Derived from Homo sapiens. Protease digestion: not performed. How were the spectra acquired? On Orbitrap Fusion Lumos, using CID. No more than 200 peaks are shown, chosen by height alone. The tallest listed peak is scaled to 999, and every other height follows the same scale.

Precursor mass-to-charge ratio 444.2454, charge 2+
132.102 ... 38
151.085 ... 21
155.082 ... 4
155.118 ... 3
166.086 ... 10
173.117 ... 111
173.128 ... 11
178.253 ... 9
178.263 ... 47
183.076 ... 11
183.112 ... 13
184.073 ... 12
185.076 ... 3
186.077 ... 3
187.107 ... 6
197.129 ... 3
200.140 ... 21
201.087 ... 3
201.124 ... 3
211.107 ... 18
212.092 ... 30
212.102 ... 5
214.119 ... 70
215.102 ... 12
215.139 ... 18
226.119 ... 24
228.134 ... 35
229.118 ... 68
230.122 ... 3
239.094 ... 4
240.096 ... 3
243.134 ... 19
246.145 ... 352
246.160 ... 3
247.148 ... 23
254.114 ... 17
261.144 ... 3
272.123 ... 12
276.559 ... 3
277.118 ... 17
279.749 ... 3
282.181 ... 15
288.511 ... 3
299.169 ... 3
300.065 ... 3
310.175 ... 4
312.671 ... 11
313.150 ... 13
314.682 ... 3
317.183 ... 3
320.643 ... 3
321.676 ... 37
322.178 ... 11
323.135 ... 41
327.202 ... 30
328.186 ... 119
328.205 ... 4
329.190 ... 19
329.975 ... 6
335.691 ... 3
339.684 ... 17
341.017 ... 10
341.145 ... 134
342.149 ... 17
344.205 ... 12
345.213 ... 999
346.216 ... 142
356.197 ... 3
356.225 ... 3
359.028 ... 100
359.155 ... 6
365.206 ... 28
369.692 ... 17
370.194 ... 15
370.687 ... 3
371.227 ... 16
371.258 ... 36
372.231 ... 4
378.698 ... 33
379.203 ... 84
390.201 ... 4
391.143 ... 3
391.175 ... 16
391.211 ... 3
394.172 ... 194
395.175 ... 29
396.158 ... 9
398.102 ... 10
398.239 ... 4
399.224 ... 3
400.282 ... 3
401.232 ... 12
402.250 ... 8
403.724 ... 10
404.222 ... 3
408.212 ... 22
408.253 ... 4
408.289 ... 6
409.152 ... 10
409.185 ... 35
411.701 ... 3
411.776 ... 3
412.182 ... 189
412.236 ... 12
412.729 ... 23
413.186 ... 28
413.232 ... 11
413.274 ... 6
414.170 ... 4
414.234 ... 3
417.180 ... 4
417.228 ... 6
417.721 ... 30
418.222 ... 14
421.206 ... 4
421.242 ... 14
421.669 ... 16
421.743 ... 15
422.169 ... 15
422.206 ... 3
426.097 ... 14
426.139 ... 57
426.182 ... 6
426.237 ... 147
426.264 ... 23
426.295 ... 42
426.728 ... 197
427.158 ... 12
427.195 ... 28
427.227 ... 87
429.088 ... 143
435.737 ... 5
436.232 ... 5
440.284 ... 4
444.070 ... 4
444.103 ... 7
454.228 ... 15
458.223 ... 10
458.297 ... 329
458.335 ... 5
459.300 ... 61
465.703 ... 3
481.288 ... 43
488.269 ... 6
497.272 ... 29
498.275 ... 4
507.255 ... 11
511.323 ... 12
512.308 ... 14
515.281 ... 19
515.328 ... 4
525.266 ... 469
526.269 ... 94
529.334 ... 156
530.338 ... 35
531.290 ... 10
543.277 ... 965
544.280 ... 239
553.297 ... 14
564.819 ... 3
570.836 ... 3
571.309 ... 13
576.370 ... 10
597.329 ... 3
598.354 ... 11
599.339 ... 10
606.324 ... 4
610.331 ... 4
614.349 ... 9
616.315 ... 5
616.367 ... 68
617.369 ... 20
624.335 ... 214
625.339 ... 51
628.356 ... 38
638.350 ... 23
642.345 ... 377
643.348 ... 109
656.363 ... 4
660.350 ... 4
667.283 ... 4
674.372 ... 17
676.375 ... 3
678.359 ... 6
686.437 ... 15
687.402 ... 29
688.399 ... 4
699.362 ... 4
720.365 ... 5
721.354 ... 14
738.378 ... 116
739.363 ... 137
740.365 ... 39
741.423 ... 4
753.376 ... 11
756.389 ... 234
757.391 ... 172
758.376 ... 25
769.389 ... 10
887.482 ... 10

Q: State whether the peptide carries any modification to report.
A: No modifications to list.

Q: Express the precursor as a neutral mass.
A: With 1.00728 as the proton mass, (m/z − 1.00728) × 2 = 886.476 Da.

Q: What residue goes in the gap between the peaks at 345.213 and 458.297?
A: Here the gap is 113.084, a match for leucine or isoleucine (L/I) with its residue mass of 113.084.

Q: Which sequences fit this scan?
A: EAASAIVNL
ID confidence: firm, 99%
Alternatives: n/a

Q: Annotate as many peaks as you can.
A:
m/z 132.102: y_1
m/z 246.145: y_2
m/z 345.213: y_3
m/z 458.297: y_4
m/z 529.334: y_5
m/z 616.367: y_6
m/z 687.402: y_7
m/z 201.087: b_2
m/z 272.123: b_3
m/z 359.155: b_4
m/z 543.277: b_6
m/z 642.345: b_7
m/z 756.389: b_8
m/z 228.134: y_2-H2O
m/z 229.118: y_2-NH3
m/z 327.202: y_3-H2O
m/z 328.186: y_3-NH3
m/z 440.284: y_4-H2O
m/z 512.308: y_5-NH3
m/z 598.354: y_6-H2O
m/z 599.339: y_6-NH3
m/z 183.076: b_2-H2O
m/z 254.114: b_3-H2O
m/z 341.145: b_4-H2O
m/z 412.182: b_5-H2O
m/z 525.266: b_6-H2O
m/z 624.335: b_7-H2O
m/z 738.378: b_8-H2O
m/z 739.363: b_8-NH3
m/z 515.281: a_6
m/z 614.349: a_7
m/z 887.482: precursor
m/z 214.119: internal VN
m/z 371.227: internal SAIV
m/z 398.239: internal AIVN
m/z 230.122: y_2-NH3 M+1
m/z 247.148: y_2 M+1
m/z 328.205: y_3-H2O M+1
m/z 329.190: y_3-NH3 M+1
m/z 342.149: b_4-H2O M+1
m/z 346.216: y_3 M+1
m/z 372.231: internal SAIV M+1
m/z 413.186: b_5-H2O M+1
m/z 459.300: y_4 M+1
m/z 526.269: b_6-H2O M+1
m/z 530.338: y_5 M+1
m/z 544.280: b_6 M+1
m/z 617.369: y_6 M+1
m/z 625.339: b_7-H2O M+1
m/z 643.348: b_7 M+1
m/z 688.399: y_7 M+1
m/z 740.365: b_8-NH3 M+1
m/z 757.391: b_8 M+1